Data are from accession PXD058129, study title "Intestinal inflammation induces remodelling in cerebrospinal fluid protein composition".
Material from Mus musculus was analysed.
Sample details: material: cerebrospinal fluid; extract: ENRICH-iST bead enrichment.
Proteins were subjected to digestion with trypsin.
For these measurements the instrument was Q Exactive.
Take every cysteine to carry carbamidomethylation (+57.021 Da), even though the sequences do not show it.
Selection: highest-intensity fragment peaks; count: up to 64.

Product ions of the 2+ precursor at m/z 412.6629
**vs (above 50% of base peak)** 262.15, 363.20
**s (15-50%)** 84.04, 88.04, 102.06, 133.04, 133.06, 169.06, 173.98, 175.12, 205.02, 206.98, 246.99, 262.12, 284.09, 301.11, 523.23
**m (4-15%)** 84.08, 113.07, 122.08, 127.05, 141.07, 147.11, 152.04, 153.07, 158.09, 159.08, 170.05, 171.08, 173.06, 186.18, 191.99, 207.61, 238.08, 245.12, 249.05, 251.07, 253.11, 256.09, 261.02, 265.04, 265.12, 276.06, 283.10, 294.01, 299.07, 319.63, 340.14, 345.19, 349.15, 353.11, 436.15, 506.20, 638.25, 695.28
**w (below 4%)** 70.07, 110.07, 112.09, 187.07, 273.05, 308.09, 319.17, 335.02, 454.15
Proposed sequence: EGDCTSR (0.99)
Mods: only the fixed ones
Monoisotopic mass: 823.3130 Da
Explained intensity: 62%
Bond coverage: 6 of 6
Source protein: Angiotensinogen (Agt, P11859)
Residues: 158-164
Organism: Mus musculus
Order not shown by the fragments: none
Peak annotations:
  363.20 y3+
  262.15 y2+
  133.04 imm. C(cam)
  523.23 y4+
  169.06 b2-H2O+
  284.09 b3-H2O+
  88.04 imm. D
  175.12 y1+
  102.06 a1+
  262.12 y4++
  84.04 imm. E-H2O
  638.25 y5+
  695.28 y6+
  345.19 y3-H2O+
  506.20 y4-NH3+
  173.06 internal-GD
  245.12 y2-NH3+
  159.08 a2+
  276.06 internal-DC
  253.11 y4-H2O++
  158.09 y1-NH3+
  319.63 y5++
  187.07 b2+
  112.09 imm. R-NH3